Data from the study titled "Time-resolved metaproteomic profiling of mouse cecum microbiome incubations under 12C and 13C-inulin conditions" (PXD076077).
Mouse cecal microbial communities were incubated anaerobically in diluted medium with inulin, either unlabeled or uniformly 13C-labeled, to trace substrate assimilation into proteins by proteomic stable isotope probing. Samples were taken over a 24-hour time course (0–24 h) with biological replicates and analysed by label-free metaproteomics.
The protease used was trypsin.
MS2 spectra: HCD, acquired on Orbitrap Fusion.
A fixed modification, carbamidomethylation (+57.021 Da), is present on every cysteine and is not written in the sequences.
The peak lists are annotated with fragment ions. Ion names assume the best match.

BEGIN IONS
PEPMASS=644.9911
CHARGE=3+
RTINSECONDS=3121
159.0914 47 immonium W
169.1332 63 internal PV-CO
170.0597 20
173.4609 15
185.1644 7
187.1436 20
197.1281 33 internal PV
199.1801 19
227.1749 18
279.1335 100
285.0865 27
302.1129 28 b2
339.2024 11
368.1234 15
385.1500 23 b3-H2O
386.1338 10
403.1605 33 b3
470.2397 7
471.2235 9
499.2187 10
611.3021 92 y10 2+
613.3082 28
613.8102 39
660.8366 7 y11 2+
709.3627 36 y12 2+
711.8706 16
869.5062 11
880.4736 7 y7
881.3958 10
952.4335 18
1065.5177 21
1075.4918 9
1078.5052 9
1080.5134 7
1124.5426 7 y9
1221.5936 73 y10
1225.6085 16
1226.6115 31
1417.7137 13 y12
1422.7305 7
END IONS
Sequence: WDTIPVPDEYKEEALK (prob. 0.90)
Error: -0.1 ppm; Bond coverage: 7 of 15; Measured neutral mass: 1931.951 Da